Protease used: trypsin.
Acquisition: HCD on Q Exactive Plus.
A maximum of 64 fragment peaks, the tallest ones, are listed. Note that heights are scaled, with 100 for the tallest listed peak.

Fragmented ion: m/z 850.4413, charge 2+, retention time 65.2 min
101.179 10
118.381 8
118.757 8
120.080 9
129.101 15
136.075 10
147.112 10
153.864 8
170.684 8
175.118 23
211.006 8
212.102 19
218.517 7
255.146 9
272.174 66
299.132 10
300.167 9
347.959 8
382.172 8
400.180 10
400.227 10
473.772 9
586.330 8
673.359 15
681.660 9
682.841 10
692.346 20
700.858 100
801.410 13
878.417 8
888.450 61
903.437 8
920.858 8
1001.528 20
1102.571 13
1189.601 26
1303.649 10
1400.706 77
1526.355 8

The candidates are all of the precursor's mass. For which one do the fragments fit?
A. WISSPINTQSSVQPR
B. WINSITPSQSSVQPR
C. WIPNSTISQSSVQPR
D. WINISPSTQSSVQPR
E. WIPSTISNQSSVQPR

Pick C, WIPNSTISQSSVQPR. b and y ions matched in the spectrum: 9 for A, 10 for B, 14 for C, 9 for D and 10 for E.

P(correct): 0.99
Ions assigned: 175.118 y1 +R | 272.174 y2 +P | 400.227 y3 +Q | 586.330 y5 +SV | 673.359 y6 +S | 801.410 y7 +Q | 888.450 y8 +S | 1001.528 y9 +I | 1102.571 y10 +T | 1189.601 y11 +S | 1303.649 y12 +N | 1400.706 y13 +P | 700.858 y13²⁺ | 300.167 b2 +WI | 255.146 y2-NH3 | 692.346 y13-NH3²⁺ | 212.102 internal PN | 299.132 internal PNS | 400.180 internal PNST